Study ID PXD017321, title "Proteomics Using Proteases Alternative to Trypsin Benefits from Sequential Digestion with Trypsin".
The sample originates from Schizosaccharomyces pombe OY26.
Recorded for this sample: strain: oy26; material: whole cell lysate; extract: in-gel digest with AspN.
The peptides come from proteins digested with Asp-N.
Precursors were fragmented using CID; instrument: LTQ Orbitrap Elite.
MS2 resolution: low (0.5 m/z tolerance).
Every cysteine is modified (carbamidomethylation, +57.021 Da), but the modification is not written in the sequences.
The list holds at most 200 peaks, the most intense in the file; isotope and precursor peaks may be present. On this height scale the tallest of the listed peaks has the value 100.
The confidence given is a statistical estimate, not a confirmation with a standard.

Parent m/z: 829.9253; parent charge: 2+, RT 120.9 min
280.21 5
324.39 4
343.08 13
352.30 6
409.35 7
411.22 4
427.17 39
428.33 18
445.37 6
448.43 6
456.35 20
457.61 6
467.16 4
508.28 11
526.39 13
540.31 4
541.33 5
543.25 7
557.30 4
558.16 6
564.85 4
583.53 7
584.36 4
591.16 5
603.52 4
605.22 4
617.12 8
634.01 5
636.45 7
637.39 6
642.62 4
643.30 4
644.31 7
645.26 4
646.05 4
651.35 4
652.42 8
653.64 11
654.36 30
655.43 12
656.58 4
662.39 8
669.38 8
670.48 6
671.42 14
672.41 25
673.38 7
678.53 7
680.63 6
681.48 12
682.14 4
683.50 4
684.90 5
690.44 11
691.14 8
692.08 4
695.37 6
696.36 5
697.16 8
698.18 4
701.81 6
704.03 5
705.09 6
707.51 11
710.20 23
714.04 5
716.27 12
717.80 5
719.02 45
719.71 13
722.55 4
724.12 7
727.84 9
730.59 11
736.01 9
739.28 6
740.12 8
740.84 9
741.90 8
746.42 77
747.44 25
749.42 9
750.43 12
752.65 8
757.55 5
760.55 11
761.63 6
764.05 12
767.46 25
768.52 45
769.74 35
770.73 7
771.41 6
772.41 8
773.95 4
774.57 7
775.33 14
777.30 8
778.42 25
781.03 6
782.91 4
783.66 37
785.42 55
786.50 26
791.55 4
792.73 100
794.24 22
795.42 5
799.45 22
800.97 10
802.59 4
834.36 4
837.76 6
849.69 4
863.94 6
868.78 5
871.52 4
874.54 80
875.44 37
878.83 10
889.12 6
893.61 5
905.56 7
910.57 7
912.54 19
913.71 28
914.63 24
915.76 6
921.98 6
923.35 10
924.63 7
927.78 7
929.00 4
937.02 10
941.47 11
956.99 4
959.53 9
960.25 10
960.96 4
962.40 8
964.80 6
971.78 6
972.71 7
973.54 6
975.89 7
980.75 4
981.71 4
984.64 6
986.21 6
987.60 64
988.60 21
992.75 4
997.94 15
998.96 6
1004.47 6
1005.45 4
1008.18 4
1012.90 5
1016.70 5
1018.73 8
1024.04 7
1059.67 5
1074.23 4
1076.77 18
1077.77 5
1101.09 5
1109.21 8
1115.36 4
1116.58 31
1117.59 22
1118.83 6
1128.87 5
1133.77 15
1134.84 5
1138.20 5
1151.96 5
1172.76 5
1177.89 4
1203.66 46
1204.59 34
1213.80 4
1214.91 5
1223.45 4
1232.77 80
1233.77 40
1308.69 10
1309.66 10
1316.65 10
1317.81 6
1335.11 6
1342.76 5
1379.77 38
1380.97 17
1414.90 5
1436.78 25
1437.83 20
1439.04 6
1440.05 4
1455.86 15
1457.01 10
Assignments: 280.21 y3; 343.08 b3; 427.17 y4; 456.35 b4; 508.28 y5-H2O; 526.39 y5 or b5-NH3; 543.25 b5; 654.36 b6-H2O; 672.41 b6; 673.38 b6 isotope; 719.02 b13++; 746.42 y7; 747.44 y7 isotope; 767.46 b7-H2O; 785.42 b7; 786.50 b7 isotope; 792.73 b14++; 874.54 y8; 875.44 y8 isotope; 987.60 y9; 988.60 y9 isotope; 1076.77 b9; 1077.77 b9 isotope; 1116.58 y10; 1117.59 y10 isotope; 1133.77 b10; 1134.84 b10 isotope; 1203.66 y11; 1204.59 y11 isotope; 1232.77 b11; 1233.77 b11 isotope; 1316.65 y12; 1317.81 y12 isotope; 1379.77 b12; 1436.78 b13; 1437.83 b13 isotope
Possible sequences:
- DLNLSELKYGVFGFG | 0.99
Formula: C78H115N17O23
Precursor error: +0.5 ppm
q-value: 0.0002
Protein match: Sulfite reductase [NADPH] subunit beta (sir1, Q1K9C2)
Precursor neutral mass: 1657.836 Da
Residues whose order the peaks leave open: D1-N3